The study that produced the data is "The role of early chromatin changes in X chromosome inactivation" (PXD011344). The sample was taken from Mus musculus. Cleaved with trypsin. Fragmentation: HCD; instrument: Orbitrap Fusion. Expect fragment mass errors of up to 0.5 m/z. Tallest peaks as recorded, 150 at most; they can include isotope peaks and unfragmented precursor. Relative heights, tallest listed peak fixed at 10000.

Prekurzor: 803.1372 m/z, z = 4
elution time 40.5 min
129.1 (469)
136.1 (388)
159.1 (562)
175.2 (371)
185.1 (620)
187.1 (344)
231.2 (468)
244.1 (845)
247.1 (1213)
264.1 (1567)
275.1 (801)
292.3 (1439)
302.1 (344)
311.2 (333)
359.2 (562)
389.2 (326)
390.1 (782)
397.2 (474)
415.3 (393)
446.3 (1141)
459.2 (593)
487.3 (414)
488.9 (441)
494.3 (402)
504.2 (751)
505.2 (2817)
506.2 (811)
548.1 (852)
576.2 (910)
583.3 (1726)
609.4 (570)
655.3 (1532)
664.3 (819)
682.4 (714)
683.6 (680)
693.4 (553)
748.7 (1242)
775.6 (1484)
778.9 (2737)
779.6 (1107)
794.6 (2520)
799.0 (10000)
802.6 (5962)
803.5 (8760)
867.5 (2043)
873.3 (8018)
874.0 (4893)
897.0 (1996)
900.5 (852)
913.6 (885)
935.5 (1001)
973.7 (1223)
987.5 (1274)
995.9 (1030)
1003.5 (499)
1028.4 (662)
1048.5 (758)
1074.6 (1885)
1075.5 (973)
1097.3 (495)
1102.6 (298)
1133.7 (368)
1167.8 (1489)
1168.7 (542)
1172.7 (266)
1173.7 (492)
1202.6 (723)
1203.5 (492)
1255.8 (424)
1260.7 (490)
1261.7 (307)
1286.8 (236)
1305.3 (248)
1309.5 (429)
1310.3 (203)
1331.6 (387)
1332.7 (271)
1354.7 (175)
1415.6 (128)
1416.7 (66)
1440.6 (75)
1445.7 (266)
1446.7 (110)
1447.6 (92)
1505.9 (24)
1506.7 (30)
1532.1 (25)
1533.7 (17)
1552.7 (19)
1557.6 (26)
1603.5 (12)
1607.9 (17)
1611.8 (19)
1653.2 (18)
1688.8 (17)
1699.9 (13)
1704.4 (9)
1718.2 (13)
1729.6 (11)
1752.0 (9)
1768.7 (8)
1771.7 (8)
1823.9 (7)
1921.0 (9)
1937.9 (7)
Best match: QYDDAPSVPRGPTPSPVNEQSSAFVHSSPR
Probability: 99%
Modified residues: none
Formula: C138H209N41O48
Calculated monoisotopic mass: 3208.5174 Da
From protein: Junctional cadherin 5-associated protein (Jcad, Q5DTX6)
Protein positions: 472-501
Protein's organism: Mus musculus
Measured neutral mass: 3208.520 Da
Residues the ladder does not order: Q1-Y2, S7-V8, R10-T13, P14-S15, P16-V17, S28-P29
What each peak is: {"136.1": "imm Y", "175.2": "y1", "264.1": "a2", "275.1": "b2-NH3", "292.3": "y5++ or b2", "359.2": "y3", "390.1": "b3-NH3", "415.3": "y7++", "446.3": "y4", "487.3": "b9++", "504.2": "b4-H2O", "505.2": "b4-NH3", "506.2": "b4-NH3 isotope", "548.1": "y15+++", "576.2": "b5-NH3", "583.3": "y5", "609.4": "y17+++", "664.3": "y6-H2O", "682.4": "y6", "778.9": "y22+++", "799.0": "precursor-H2O++++", "873.3": "y25+++", "874.0": "b17-H2O++", "897.0": "y26+++", "900.5": "y8", "913.6": "y17++", "935.5": "y27+++", "973.7": "y28+++", "987.5": "y9", "995.9": "b19-H2O++ or b19-NH3++", "1003.5": "y19-H2O++", "1074.6": "y10", "1075.5": "y10 isotope", "1167.8": "y22++", "1202.6": "y11", "1203.5": "y11 isotope", "1260.7": "y24++", "1305.3": "b25-H2O++", "1309.5": "y25++", "1331.6": "y12", "1332.7": "y12 isotope", "1445.7": "y13", "1446.7": "y13 isotope"}